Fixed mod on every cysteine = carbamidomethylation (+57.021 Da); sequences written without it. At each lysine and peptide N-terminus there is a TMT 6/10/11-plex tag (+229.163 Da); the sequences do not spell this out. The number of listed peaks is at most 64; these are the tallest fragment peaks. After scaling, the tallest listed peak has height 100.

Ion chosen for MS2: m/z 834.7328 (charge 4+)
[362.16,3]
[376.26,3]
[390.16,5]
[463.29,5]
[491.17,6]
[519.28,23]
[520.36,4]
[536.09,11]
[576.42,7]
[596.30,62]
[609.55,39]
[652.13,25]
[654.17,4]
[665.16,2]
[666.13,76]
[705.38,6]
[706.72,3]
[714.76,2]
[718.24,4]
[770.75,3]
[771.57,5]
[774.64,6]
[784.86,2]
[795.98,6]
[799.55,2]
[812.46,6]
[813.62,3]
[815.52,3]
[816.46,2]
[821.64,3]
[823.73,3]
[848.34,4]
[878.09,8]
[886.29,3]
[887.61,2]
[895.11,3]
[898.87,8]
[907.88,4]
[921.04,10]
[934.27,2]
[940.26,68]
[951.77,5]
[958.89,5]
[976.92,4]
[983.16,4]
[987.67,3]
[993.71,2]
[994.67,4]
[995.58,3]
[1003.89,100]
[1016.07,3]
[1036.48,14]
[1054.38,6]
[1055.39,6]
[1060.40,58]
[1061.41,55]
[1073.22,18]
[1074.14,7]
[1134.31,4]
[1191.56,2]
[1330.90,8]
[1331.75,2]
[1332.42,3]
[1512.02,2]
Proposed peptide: CEPPKFIPLTFLQDKEELSK [99%]
Mods: only the fixed ones
Formula: C143[13C]16H255N29[15N]4O41S
Calculated mass: 3334.9022 Da
From protein: N-terminal acetyltransferase A complex subunit NAT1 (NAT1, P12945)
Position in protein: 308-327
Order not fixed by the main ion series: P3-K5, P8-L9, Q13-D14, K15-E16
Annotated peaks: y13++ = 1003.89, b7++ = 666.13, y18+++ = 940.26, y6++ = 596.30, y14++ = 1060.40, b6++ = 609.55, b2+ = 519.28, b14++ = 1073.22, b5++ = 536.09, b17+++ = 921.04, y11++ = 898.87, b7+ = 1330.90, y3+ = 576.42, y9++ = 774.64, y4+ = 705.38, y2+ = 463.29, b1+ = 390.16, b12++ = 951.77, b2+ 13C = 520.36, y1+ = 376.26, a1+ = 362.16, b11++ = 895.11, b10++ = 821.64, b7+ 13C = 1331.75

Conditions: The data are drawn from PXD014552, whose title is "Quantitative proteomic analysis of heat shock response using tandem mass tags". The sample originates from Saccharomyces cerevisiae. Yeast proteome changes during the heat shock response were quantified with TMT 2-plex labelling to assess the precision of peptide-level quantitation using multinotch MS3. Each labelled mix combines two conditions, was fractionated by basic-pH reversed-phase chromatography, and was analysed as a series of fractions; three such experiments were run. Reduction (TCEP), alkylation (iodoacetamide), chloroform-methanol cleanup, trypsin digestion, Sep-Pak desalting, TMT 2-plex labelling, basic-pH C18 fractionation into super-fractions, nano-LC C18 on Orbitrap Fusion/Lumos with CID MS2 ion trap and SPS-HCD MS3 (multinotch). Experimental condition: run type: fraction series; method: TMT 2-plex, multinotch SPS-MS3, Orbitrap Fusion; fraction: super-fraction 4. The fragment scans are low resolution (about ±0.5 m/z).